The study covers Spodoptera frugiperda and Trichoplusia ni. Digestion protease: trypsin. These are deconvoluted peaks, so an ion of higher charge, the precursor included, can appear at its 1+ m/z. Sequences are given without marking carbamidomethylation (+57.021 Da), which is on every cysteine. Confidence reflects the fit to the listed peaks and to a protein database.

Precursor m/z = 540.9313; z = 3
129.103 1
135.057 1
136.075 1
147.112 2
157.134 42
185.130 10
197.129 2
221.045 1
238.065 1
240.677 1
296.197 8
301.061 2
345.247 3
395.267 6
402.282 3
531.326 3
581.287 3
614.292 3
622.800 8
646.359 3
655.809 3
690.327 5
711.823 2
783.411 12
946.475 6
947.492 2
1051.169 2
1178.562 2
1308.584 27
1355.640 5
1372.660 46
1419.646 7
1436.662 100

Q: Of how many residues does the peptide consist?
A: Residue count: 14.

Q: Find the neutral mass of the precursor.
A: (m/z − 1.00728) × 3 = 1619.772 Da.

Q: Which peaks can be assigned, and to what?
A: y1 +K = 147.112; y3 +VR = 402.282; y4 +E = 531.326; y5 +D = 646.359; y6 +H = 783.411; y7 +Y = 946.475; y9^2+ +NT = 581.287; y10 +M(ox) = 1308.584; y11^2+ +A = 690.327; y12 +G = 1436.662; b2 +AL = 185.130; y1-H2O = 129.103; y12-CH4SO = 1372.660; y12-NH3 = 1419.646; a2 = 157.134; Imm-Y = 136.075

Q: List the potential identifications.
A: ALGAM(ox)NTYHDEVRK [high]

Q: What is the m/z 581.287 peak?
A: Assignment for m/z 581.287: y9^2+, i.e. the last 9 residues (NTYHDEVRK), charge 2+.

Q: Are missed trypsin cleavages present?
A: Missed after R13; count 1.

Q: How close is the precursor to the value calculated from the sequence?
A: The mass error is -0.3 ppm, as the calculated m/z is 540.9315.

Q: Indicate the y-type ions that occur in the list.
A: y1, y3, y4, y5, y6, y7, y9, y10, y11 and y12.